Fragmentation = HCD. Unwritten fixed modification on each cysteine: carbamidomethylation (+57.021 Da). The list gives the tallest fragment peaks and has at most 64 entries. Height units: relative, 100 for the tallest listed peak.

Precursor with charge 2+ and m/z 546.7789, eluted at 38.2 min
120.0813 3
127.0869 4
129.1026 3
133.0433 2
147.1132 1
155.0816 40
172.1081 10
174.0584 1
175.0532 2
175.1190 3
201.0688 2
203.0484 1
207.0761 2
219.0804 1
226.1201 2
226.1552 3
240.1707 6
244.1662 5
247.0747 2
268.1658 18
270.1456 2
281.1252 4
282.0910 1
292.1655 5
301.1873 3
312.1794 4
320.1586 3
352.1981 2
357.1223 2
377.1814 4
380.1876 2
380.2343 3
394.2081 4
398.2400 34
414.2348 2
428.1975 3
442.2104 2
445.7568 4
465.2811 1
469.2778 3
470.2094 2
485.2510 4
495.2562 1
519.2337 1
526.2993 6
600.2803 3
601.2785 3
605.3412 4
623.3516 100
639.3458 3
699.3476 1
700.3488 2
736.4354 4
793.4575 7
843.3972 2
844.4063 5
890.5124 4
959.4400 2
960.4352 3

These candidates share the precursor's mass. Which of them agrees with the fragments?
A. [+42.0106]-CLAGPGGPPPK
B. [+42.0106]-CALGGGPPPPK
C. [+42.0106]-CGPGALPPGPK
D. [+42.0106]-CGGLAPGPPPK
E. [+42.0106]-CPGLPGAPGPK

E: [+42.0106]-CPGLPGAPGPK. Matched fragment ions of the b and y series: 5 for A, 6 for B, 9 for C, 5 for D and 15 for E.

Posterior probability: 99%
Ion assignments: 127.0869 int PG-CO | 129.1026 y1-H2O | 133.0433 C(cam) immonium | 147.1132 y1 | 155.0816 int PG | 175.0532 a1 | 203.0484 b1 | 226.1201 int PGA | 226.1552 y2-H2O | 244.1662 y2 | 268.1658 int PGL | 282.0910 b2-H2O | 301.1873 y3 | 312.1794 y7^2 | 357.1223 b3 | 398.2400 y4 | 442.2104 a4 | 445.7568 y10^2 | 469.2778 y5 | 470.2094 b4 | 526.2993 y6 | 623.3516 y7 | 736.4354 y8 | 793.4575 y9 | 890.5124 y10
Further peaks fit a co-eluting peptide: MDGSVDFYR, charge 2, m/z 545.24; its peaks: 175.1190 y1 | 247.0747 b2 | 485.2510 y3 | 600.2803 y4 | 699.3476 y5 | 843.3972 y7